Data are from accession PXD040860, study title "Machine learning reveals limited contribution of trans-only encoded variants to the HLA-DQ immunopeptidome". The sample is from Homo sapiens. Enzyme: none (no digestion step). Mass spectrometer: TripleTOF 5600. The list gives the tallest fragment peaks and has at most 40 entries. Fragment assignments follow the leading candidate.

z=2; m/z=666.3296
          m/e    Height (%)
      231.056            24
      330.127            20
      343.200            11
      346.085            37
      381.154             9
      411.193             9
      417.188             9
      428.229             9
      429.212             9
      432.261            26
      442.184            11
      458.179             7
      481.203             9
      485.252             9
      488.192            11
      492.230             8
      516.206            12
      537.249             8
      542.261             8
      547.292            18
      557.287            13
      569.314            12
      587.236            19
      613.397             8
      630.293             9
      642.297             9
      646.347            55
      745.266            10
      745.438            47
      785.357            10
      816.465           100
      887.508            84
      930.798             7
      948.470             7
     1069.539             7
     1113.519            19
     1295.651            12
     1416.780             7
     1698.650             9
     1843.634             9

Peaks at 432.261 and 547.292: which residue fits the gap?
The gap equals 115.031 and corresponds to aspartate (D), which has a residue mass of 115.027.

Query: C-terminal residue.
Serine, i.e. S.

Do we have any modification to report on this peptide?
No reportable modification.

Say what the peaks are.
y4	432.261
y5	547.292
y6	646.347
y7	745.438
y8	816.465
y9	887.508
b2	231.056
b3	346.085
b5	516.206
b6	587.236
b8	785.357
b11	1113.519
b11++	557.287
internal-DDV	330.127
internal-VDGR	428.229

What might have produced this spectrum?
{"DDDVAAVVDGRLS": "secure, 99%"}

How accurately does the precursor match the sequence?
The error is +6.1 ppm, given a calculated m/z of 666.3255.

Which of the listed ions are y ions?
y4, y5, y6, y7, y8 and y9.

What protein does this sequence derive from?
Glutamine--fructose-6-phosphate aminotransferase [isomerizing] 1 (GFPT1, Q06210), residues 296 to 308.

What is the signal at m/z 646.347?
m/z 646.347 is assigned as y6, that is, the last 6 residues (VDGRLS), charge 1+.